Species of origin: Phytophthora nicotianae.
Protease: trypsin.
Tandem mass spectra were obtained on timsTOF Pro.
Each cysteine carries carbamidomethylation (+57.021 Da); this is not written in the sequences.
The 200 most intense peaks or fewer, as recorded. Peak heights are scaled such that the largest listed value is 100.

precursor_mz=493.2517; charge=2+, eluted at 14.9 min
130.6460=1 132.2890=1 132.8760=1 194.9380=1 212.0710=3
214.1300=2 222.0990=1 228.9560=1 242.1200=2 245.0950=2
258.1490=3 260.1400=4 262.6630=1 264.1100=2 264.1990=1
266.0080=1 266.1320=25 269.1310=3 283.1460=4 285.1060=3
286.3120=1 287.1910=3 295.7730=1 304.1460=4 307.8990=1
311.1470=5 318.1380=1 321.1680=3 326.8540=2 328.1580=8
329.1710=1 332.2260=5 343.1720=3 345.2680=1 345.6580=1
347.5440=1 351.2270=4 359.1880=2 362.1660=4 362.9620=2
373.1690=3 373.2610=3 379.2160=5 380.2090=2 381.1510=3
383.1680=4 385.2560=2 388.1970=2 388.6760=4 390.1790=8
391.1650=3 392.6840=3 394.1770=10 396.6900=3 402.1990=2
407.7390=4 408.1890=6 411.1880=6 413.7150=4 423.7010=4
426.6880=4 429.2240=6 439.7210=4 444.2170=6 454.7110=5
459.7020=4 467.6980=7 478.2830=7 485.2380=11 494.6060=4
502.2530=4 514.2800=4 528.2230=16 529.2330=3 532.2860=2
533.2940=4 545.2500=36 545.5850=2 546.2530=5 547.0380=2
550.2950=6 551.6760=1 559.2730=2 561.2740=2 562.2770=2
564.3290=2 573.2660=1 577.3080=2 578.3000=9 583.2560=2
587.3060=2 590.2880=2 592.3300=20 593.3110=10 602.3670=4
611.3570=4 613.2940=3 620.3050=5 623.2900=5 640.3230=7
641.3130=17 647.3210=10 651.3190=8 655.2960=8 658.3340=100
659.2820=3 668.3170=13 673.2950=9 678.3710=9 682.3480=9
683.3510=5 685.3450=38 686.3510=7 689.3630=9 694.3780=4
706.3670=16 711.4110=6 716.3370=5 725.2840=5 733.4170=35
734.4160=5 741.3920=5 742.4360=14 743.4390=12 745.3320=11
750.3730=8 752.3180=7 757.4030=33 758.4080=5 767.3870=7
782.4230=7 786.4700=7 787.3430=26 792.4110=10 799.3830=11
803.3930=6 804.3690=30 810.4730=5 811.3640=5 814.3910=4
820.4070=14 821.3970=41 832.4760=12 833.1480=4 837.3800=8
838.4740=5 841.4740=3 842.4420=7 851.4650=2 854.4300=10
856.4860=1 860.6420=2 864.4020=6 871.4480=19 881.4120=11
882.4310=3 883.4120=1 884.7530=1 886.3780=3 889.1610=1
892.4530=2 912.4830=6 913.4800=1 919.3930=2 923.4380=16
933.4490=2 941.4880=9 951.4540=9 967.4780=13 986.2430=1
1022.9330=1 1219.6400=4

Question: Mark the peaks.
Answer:
408.1890	y3 +QNF
545.2500	y4 +H
658.3340	y5 +L
757.4030	y6 +V
871.4480	y7 +N
578.3000	b5
706.3670	b6 +Q
820.4070	b7 +N
390.1790	y3-H2O
391.1650	y3-NH3
528.2230	y4-NH3
641.3130	y5-NH3
854.4300	y7-NH3
212.0710	b2-NH3
561.2740	b5-NH3
803.3930	b7-NH3
402.1990	b7-NH3^2+
678.3710	a6
792.4110	a7
478.2830	VLHQ internal
546.2530	y4 isotope
562.2770	b5-NH3 isotope
758.4080	y6 isotope

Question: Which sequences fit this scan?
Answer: NNVLHQNF, almost certain, 99%

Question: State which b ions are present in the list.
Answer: b5, b6 and b7.

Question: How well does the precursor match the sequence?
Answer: Against the calculated m/z of 493.2461, the error is +11.3 ppm.